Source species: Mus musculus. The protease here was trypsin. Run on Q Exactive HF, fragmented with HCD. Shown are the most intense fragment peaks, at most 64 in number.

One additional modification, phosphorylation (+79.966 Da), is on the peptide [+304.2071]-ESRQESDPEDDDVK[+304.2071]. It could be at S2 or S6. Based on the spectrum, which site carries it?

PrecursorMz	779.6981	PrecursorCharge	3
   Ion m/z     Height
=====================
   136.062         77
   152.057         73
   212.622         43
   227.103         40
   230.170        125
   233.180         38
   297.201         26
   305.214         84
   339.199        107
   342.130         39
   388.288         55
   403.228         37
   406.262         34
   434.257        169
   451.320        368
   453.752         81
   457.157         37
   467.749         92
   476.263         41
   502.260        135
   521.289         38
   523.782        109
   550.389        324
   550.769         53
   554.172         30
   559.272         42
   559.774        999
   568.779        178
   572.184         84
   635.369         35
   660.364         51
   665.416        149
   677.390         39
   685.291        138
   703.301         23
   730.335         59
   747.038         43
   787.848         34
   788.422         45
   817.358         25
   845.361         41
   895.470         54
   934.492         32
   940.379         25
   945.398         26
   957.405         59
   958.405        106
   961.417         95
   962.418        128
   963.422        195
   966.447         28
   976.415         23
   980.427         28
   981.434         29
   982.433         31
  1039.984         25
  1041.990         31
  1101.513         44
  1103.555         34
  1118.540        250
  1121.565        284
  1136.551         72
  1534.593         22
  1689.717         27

S6 bears the modification, and the peptide is [+304.2071]-ESRQES[+79.9663]DPEDDDVK[+304.2071]. Supporting ion data: b3^2 at 339.199, b5^2 at 467.749 and b3 at 677.390. Fit: S6, not S2.

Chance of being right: 0.99
Assignments:
559.77 → b7-H3PO4^2
451.32 → y1
550.39 → y2
1121.57 → y7
1118.54 → b7-H3PO4
434.26 → b1
665.42 → y3
502.26 → b6-H3PO4^2
339.20 → b3^2
467.75 → b5^2
572.18 → int. PEDDD
305.21 → tag ion
730.34 → b10-H3PO4^2
895.47 → y5
660.36 → b3-NH3
788.42 → b4-NH3
747.04 → precursor-H3PO4^3
845.36 → b12-H3PO4^2
227.10 → int. PE
677.39 → b3
342.13 → int. DPE
521.29 → b2
403.23 → b4^2
457.16 → int. DPED
406.26 → a1
1103.56 → y7-H2O
787.85 → b11-H3PO4^2
934.49 → b5
1689.72 → b12-H3PO4